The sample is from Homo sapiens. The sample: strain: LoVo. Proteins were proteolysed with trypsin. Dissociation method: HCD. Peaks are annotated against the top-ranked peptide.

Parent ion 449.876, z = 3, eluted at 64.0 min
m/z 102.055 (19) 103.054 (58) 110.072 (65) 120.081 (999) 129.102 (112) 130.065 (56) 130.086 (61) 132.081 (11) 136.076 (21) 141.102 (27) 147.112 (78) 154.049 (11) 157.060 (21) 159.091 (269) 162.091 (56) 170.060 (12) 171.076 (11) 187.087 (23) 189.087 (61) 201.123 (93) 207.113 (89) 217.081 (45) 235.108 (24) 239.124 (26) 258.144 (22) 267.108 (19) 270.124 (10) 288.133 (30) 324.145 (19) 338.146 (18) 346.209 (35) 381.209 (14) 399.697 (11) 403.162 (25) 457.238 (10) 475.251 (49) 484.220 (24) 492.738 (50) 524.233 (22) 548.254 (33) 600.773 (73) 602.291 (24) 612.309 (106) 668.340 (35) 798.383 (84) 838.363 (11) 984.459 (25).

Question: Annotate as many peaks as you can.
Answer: immonium E = 102.055, immonium H = 110.072, immonium F = 120.081, y1-H2O = 129.102, y1-NH3 = 130.086, y1 = 147.112, immonium W = 159.091, int(SE-CO) = 189.087, a2 = 207.113, int(SE) = 217.081, b2 = 235.108, y2-NH3 = 258.144, int(HE) = 267.108, int(WH) = 324.145, int(HEA) = 338.146, y3 = 346.209, y6(2+) = 399.697, int(SEW) = 403.162, y4-H2O = 457.238, y4 = 475.251, y7-NH3(2+) = 484.220, y7(2+) = 492.738, y8-H2O(2+) = 548.254, y9(2+) = 600.773, y5 = 612.309, y6 = 798.383, y7 = 984.459

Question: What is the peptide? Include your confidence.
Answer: FSEWWHEAQK (99%)

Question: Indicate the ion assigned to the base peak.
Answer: At m/z 120.081 the ion is immonium F, which denotes the immonium ion of phenylalanine.

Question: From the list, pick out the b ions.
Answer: b2.